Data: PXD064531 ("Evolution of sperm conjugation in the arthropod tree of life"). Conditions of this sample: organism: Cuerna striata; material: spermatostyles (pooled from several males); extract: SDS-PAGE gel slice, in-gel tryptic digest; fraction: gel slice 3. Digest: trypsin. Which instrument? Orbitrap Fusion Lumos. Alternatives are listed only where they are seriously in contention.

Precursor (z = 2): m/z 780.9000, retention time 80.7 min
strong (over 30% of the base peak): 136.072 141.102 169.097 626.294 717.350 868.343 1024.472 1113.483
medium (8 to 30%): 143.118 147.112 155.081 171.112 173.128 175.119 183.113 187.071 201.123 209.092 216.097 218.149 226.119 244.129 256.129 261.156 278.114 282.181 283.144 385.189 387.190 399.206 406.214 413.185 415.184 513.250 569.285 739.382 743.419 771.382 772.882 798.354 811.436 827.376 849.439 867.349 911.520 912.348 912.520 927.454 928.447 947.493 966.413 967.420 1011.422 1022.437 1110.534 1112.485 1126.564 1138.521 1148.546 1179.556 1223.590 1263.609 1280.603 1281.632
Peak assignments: a2+ 141.102, y1+ 147.112, b2+ 169.097, y2-NH3+ 201.123, y2+ 218.149, int GPT 256.129, int GYG 278.114, b3+ 282.181, int PGMI 399.206, y4+ 406.214, y5+ 569.285, y6+ 626.294, y7+ 739.382, y9+ 927.454
ID: PALGPTPGMIGYGMAK (prob. 0.99)
Mods: none
Formula: C70H113N17O19S2
Calculated monoisotopic mass: 1559.7840 Da
Precursor mass error: +0.9 ppm
Bonds covered: 9 of 15
Measured neutral mass: 1559.785 Da
Order not fixed by the main ion series: P1-A2, G4-P7, G8-M9, G13-M14